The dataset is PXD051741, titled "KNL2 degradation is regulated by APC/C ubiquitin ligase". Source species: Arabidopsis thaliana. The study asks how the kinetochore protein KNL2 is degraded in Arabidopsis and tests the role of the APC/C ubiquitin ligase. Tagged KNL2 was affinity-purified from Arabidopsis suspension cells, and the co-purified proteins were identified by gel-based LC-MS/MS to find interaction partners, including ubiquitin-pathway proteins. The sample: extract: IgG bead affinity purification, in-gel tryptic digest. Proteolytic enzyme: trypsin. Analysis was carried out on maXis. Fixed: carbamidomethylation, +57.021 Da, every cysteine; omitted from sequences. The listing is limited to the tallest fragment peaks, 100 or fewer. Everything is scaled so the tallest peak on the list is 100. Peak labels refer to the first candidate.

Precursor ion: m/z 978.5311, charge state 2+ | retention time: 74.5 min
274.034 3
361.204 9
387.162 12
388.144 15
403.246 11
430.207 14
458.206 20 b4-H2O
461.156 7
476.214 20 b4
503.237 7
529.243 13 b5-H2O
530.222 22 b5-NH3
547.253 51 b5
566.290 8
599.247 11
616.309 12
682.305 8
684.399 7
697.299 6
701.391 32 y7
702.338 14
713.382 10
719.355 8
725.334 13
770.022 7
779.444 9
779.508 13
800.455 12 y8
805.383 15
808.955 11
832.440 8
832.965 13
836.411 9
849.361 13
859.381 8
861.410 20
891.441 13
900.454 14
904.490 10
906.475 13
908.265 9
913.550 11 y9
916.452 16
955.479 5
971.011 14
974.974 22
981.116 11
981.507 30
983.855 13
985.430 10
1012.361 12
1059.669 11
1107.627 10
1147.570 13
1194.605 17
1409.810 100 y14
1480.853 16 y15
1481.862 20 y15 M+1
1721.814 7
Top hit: M(ox)NTIAPNLTALVGELVGAR, good, 90%
Elemental formula: C84H146N24O27S; Theoretical neutral mass: 1955.0510 Da; Precursor mass error: -1.7 ppm; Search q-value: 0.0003; Measured neutral mass: 1955.048 Da; Order not shown by the fragments: M1-I4, P6-A10, G13-R19